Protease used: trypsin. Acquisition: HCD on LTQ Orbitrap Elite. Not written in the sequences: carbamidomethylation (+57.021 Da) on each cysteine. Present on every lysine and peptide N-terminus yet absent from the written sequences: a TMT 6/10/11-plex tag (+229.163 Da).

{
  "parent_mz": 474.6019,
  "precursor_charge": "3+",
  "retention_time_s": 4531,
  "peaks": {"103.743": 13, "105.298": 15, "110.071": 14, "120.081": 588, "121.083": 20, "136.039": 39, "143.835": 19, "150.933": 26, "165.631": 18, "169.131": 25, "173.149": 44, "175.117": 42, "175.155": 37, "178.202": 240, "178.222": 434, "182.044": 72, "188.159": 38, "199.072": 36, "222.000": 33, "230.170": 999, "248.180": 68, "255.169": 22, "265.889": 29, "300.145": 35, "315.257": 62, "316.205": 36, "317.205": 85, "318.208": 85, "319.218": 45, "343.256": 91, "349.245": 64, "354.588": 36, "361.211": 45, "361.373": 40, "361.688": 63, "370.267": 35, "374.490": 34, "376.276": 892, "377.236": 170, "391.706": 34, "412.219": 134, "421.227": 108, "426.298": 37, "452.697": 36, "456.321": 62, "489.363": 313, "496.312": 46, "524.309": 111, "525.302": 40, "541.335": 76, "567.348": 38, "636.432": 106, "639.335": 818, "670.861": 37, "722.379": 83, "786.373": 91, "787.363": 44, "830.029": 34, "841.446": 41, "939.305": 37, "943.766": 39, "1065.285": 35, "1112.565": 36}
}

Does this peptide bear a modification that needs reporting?
Yes - oxidation on M4.

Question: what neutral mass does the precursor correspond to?
It is 1420.784 Da, since (m/z − 1.00728) × 3 gives that value.

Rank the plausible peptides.
FFDM[Oxidation]FLK (99%)

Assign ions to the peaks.
120.081 (immonium F), 121.083 (immonium F isotope), 230.170 (cleaved tag), 349.245 (a1), 376.276 (y1), 377.236 (b1), 489.363 (y2), 496.312 (a2), 524.309 (b2), 636.432 (y3), 639.335 (b3), 786.373 (b4)